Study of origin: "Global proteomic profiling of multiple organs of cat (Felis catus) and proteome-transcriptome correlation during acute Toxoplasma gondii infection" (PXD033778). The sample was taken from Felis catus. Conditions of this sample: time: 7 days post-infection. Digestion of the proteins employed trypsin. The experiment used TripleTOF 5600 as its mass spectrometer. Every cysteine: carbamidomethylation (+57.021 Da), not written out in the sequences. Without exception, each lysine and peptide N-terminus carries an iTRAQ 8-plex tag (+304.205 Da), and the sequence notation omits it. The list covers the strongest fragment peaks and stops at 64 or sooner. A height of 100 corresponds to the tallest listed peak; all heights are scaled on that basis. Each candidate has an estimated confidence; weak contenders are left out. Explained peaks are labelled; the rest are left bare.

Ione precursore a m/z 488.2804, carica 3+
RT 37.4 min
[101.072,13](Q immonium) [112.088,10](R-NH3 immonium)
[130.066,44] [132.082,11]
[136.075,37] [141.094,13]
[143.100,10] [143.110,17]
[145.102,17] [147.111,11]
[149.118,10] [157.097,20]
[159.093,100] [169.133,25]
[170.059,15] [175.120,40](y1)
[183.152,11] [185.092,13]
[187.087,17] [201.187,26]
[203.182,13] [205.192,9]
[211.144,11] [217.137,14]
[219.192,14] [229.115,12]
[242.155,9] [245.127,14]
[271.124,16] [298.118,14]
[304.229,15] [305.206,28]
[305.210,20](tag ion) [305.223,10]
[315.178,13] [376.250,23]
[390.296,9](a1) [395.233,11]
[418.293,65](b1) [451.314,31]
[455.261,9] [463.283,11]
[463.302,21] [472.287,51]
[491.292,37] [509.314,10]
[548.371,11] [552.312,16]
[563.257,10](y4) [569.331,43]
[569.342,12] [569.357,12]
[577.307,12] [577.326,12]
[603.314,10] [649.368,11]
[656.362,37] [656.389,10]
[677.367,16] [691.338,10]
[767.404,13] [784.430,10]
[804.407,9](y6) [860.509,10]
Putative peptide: LLQLQEQMR
Estimated probability: 90%
Modified residues: only the fixed ones
Chemical formula: C56[13C]7H111N18[15N]O18S
Mass error: -5.9 ppm
Share of listed intensity explained: 14%
Backbone bonds with an ion: 4 of 8
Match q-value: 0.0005
Source protein: SH3 domain-containing protein (DSP, A0ABI7XPD1)
Neutral mass: 1461.819 Da